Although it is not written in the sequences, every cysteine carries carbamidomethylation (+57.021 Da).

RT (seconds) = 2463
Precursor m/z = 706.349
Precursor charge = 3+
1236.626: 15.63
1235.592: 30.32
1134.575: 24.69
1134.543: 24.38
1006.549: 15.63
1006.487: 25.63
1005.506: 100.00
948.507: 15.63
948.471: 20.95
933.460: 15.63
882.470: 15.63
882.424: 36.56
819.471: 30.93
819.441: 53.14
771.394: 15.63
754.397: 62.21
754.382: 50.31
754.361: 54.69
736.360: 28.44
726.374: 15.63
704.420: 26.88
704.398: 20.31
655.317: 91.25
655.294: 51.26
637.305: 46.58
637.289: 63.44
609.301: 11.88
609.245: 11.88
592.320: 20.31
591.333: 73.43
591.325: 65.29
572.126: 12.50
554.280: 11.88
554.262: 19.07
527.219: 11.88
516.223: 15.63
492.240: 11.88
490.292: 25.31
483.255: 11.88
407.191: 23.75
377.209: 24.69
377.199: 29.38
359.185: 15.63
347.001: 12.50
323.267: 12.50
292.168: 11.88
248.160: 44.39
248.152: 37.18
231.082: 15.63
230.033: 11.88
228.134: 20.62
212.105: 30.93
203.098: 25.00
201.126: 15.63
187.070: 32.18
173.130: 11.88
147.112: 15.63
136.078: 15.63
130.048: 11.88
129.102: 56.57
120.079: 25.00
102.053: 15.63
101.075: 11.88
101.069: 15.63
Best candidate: KYDFTVQTEGEDITLETK
Match confidence: confident
Not ruled out: none in contention
Modified residues: none | Molecular formula: C93H145N21O35 | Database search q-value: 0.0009
Labelled peaks:
- 101.069: immonium Q
- 102.053: immonium E
- 120.079: immonium F
- 129.102: y1-H2O+
- 136.078: immonium Y
- 147.112: y1+
- 173.130: int(TV-CO)
- 187.070: int(EG)
- 201.126: int(TV)
- 228.134: int(VQ)
- 248.160: y2+
- 292.168: b2+
- 359.185: y3-H2O+
- 377.199: y3+
- 407.191: b3+
- 483.255: b8-H2O++
- 490.292: y4+
- 492.240: b8++
- 527.219: int(YDFT)
- 554.262: b4+
- 591.333: y5+
- 609.301: y11-H2O++
- 637.305: b5-H2O+
- 655.317: b5+
- 704.420: y6+
- 726.374: a6+
- 736.360: b6-H2O+
- 754.382: b6+
- 819.441: y7+
- 882.424: b7+
- 948.471: y8+
- 1005.506: y9+
- 1134.543: y10+
- 1235.592: y11+

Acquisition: Source species: Vitis vinifera. Conditions of this sample: material: leaf apoplastic fluid; extract: apoplastic proteins, methanol/ammonium acetate precipitated, in-gel trypsin digest. enzyme=trypsin. The instrument in this experiment was TripleTOF 6600.